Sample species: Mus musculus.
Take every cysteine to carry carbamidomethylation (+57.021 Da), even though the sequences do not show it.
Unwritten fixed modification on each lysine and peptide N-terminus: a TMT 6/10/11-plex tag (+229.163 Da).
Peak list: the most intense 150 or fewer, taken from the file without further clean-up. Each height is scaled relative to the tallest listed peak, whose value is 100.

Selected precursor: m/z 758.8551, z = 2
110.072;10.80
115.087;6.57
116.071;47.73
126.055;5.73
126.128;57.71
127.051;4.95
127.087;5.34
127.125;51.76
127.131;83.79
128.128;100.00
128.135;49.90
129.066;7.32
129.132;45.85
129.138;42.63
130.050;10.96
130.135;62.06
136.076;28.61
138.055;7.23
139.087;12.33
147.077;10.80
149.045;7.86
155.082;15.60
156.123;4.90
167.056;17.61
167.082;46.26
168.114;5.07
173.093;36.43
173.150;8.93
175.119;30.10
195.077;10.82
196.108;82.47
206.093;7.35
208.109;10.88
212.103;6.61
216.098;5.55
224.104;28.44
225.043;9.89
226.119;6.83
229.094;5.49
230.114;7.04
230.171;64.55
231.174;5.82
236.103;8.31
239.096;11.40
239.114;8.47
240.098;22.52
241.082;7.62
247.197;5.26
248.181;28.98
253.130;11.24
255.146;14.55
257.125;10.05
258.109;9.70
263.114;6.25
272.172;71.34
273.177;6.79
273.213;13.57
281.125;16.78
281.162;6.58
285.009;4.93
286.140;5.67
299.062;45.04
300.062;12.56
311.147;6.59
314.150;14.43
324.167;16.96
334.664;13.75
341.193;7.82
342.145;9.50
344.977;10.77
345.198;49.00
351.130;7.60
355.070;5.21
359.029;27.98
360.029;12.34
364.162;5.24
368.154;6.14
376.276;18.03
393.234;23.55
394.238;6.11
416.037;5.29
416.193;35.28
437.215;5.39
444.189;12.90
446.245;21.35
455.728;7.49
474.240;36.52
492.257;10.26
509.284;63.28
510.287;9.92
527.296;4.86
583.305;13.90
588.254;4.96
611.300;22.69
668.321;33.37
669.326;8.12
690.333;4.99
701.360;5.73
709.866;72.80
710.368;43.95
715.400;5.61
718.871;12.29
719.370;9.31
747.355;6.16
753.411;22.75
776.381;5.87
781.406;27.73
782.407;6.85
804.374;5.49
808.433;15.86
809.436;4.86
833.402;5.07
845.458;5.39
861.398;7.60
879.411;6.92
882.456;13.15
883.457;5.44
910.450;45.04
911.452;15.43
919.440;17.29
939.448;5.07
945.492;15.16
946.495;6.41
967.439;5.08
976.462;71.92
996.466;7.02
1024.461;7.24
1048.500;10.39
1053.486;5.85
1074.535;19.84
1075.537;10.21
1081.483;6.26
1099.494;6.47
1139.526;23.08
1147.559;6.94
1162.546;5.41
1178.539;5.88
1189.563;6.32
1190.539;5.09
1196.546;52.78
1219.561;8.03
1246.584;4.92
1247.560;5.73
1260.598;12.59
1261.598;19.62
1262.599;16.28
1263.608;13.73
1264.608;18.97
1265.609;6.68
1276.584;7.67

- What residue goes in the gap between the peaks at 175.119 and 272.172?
  The gap equals 97.053 and corresponds to proline (P), which has a residue mass of 97.053.

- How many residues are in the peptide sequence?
  Its length is 11 residues.

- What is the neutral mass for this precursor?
  Multiplying (m/z − 1.00728) by 2 gives a neutral mass of 1515.696 Da.

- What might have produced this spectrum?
  DEHGLEPAS(+79.97)PR
Probability correct: 0.99
Other possibilities: none in contention

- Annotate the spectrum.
  imm(H) = 110.072, reporter ion = 126.128, reporter ion = 127.125, reporter ion = 127.131, reporter ion = 128.128, reporter ion = 128.135, reporter ion = 129.132, reporter ion = 129.138, reporter ion = 130.135, y1 = 175.119, cleaved tag = 230.171, cleaved tag iso1 = 231.174, y2-NH3 = 255.146, y2 = 272.172, y2 iso1 = 273.177, y3-H3PO4 = 341.193, b1 = 345.198, y7-H2O++ = 416.193, int EHGL = 437.215, a2 = 446.245, b6++ = 455.728, b2 = 474.240, y5-H3PO4 = 509.284, y5-H3PO4 iso1 = 510.287, a3 = 583.305, b3 = 611.300, b4 = 668.321, b4 iso1 = 669.326, precursor-H3PO4++ = 709.866, precursor-H3PO4++ iso1 = 710.368, a5 = 753.411, b5 = 781.406, b5 iso1 = 782.407, y8-H3PO4 = 808.433, y8-H3PO4 iso1 = 809.436, a6 = 882.456, a6 iso1 = 883.457, b6 = 910.450, b6 iso1 = 911.452, y9-H3PO4 = 945.492, y9-H3PO4 iso1 = 946.495, y10-H3PO4 = 1074.535, y10-H3PO4 iso1 = 1075.537, b9-H3PO4 = 1147.559

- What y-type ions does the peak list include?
  y1 and y2.

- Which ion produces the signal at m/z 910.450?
  m/z 910.450 is b6: the first 6 residues (DEHGLE), charge 1+.

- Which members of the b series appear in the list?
  b1, b2, b3, b4, b5 and b6.

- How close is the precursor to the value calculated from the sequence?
  The calculated m/z is 758.8534, so the error is +2.3 ppm.